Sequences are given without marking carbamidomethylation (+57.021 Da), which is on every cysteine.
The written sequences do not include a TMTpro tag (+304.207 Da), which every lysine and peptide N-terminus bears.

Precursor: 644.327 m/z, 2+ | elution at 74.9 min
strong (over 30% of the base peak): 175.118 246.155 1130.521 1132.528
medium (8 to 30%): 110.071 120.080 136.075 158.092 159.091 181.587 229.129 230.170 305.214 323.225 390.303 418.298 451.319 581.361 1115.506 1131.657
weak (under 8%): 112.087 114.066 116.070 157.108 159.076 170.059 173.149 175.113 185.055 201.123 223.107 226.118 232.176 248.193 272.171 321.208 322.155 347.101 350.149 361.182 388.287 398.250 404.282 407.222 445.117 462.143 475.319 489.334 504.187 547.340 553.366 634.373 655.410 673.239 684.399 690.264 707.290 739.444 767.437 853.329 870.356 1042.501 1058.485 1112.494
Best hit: LYWCDAR, probability 99%
Modifications: only the fixed ones; Monoisotopic mass: 1286.6402 Da; Intensity explained: 51%; Neutral mass: 1286.639 Da
Ions assigned:
mz,ion
246.155,y2
175.118,y1
418.298,b1
305.214,cleaved tag
581.361,b2
159.091,immonium W
390.303,a1
136.075,immonium Y
158.092,y1-NH3
229.129,y2-NH3
350.149,YW internal
707.290,y5
690.264,y5-NH3
322.155,YW-CO internal
504.187,y4-NH3
1042.501,b5
870.356,y6
347.101,CDA internal
361.182,y3
112.087,immonium R-NH3
739.444,a3
767.437,b3
157.108,y1-H2O
853.329,y6-NH3
553.366,a2
462.143,WCD internal

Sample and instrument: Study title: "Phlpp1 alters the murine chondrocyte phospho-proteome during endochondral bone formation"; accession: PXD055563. The material is from Mus musculus. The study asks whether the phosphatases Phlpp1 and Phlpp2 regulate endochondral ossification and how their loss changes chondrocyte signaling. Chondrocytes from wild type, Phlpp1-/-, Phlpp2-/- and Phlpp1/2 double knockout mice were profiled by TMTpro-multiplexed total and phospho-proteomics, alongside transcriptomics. The sample: material: chondrocytes; extract: total protein (unenriched); fraction: 11. Proteins were proteolysed with trypsin. Analysis was carried out on Orbitrap Fusion Lumos.